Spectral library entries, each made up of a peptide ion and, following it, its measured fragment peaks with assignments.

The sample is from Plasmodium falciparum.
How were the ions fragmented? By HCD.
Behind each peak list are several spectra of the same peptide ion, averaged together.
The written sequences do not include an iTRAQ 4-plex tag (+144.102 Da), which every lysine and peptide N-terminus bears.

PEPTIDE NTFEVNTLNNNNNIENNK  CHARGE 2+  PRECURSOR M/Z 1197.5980
145.11 <275> <tag ion>
228.18 <143>
259.15 <305> <b1>
291.21 <474> <y1>
360.20 <245> <b2>
405.26 <405> <y2>
435.25 <67>
463.24 <191>
479.27 <192> <a3>
489.26 <74> <b3-H2O>
507.27 <255> <b3>
519.30 <356> <y3>
608.32 <169> <a4>
630.33 <117> <y4-H2O>
631.32 <85> <y4-NH3>
636.31 <1000> <b4>
648.34 <340> <y4>
707.38 <55>
736.38 <127>
761.43 <120> <y5>
849.42 <227> <b6>
858.45 <57> <y6-NH3>
875.47 <119> <y6>
906.45 <43>
932.46 <124> <b7-H2O>
950.47 <84> <b7>
989.51 <92> <y7>
1217.60 <71> <y9>
1332.64 <48>
Confidence in the match: 99%

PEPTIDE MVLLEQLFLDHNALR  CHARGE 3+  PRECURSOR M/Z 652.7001
136.08 <91>
145.11 <86> <tag ion>
157.10 <37>
158.09 <41> <y1-NH3>
175.12 <105> <y1>
183.11 <40>
197.13 <31>
199.18 <32>
226.12 <33>
233.16 <35>
235.08 <37>
240.10 <32>
252.11 <41> <internal HN>
253.09 <54> <internal DH>
276.15 <90> <b1>
288.20 <32> <y2>
291.21 <220>
305.67 <42> <y5²⁺>
348.24 <48>
359.24 <98> <y3>
362.25 <57>
375.22 <275> <b2>
388.27 <32>
402.25 <31>
404.30 <107>
456.26 <73> <y4-NH3>
460.31 <178> <a3>
473.28 <375> <y4>
476.29 <45>
486.30 <65>
488.30 <713> <b3>
493.27 <101> <y8²⁺>
495.31 <40>
513.78 <31>
550.31 <49>
551.26 <47>
573.39 <96> <a4>
575.37 <39>
593.32 <65> <y5-NH3>
599.38 <44>
601.39 <482> <b4>
605.32 <60> <y10-NH3²⁺>
610.34 <1000> <y5>
634.36 <41>
635.37 <56>
646.35 <34>
647.03 <42> <p-NH3³⁺>
664.34 <36>
690.39 <33>
698.32 <30>
702.44 <32> <a5>
708.34 <37> <y6-NH3>
719.42 <38>
725.37 <493> <y6>
728.42 <37>
730.43 <440> <b5>
747.46 <93>
761.43 <41>
838.45 <461> <y7>
856.49 <49>
858.49 <363> <b6>
971.57 <75> <b7>
985.52 <278> <y8>
1098.61 <35> <y9>
Confidence in the match: 99%

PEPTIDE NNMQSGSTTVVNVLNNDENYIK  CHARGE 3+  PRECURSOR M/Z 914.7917
136.07 <186> <Y immonium>
145.11 <139> <tag ion>
167.08 <74>
185.09 <78>
186.12 <133> <internal VN-CO>
201.12 <69> <internal TV>
214.12 <241> <internal VN>
228.13 <79> <internal LN>
228.18 <72>
229.09 <96> <internal NN>
230.08 <67> <internal ND>
244.09 <55> <internal EN>
259.15 <69> <b1>
291.21 <1000> <y1>
313.18 <97> <internal VVN>
344.12 <49> <internal NND>
373.19 <115> <b2>
379.67 <127>
404.30 <438> <y2>
418.19 <52>
432.19 <95>
464.70 <67>
476.24 <81> <a3>
502.22 <59>
504.23 <220> <b3>
506.22 <147>
515.23 <516>
524.23 <360>
567.36 <196> <y3>
573.77 <182>
604.30 <54> <a4>
632.29 <400> <b4>
681.40 <168> <y4>
701.31 <60> <b5-H2O>
719.32 <133> <b5>
758.33 <49> <b6-H2O>
776.34 <190> <b6>
792.43 <78> <y5-H2O>
810.44 <153> <y5>
835.38 <41> <a7>
845.36 <102> <b7-H2O>
863.38 <160> <b7>
925.47 <90> <y6>
946.41 <136> <b8-H2O>
964.42 <74> <b8>
1003.43 <44>
1029.45 <104>
1039.52 <108> <y7>
1047.46 <338> <b9-H2O>
1065.47 <109> <b9>
1136.53 <95> <y8-NH3>
1146.53 <112> <b10-H2O>
1153.56 <176> <y8>
1164.54 <100> <b10>
1249.62 <53> <y9-NH3>
1266.64 <139> <y9>
Confidence in the match: 99%